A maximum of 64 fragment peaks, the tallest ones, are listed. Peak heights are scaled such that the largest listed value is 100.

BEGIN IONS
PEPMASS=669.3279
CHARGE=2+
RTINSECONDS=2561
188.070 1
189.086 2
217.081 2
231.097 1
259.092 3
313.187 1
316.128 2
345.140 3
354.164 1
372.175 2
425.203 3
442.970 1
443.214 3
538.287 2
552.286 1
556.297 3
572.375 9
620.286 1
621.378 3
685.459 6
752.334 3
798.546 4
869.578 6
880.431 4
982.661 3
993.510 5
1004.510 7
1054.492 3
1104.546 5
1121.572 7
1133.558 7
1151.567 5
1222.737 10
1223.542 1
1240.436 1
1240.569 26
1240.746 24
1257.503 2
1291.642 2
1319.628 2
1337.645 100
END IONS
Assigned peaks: y5 = 752.334 | y6 +K = 880.431 | y7 +L = 993.510 | y8 +Q = 1121.572 | b2 +SE = 217.081 | b3 +Q = 345.140 | b8 = 1004.510 | b9 +E = 1133.558 | y2-H2O = 316.128 | y8-NH3 = 1104.546 | y8-H2O(2+) = 552.286 | a2 = 189.086 | precursor = 1337.645
Rank 1: SEQLKRFDEW - 99%
PTMs: none
Explained intensity: 53%
Backbone bonds with an ion: 6 of 9
From protein: mRNA export factor GLE1 (GLE1, Q53GS7)
Position in protein: 166-175
Species: Homo sapiens
Neutral mass: 1336.641 Da
Stretches of unproven order: S1-E2, R6-D8

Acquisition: Sample species: Homo sapiens. Sample conditions: strain: C8166; material: T cell line cells; treatment: HIV-1 IIIB infection; extract: HLA class I-bound peptides (W6/32 immunoprecipitation). Digestion protocol: none (no protease). Instrument | Orbitrap Fusion Lumos.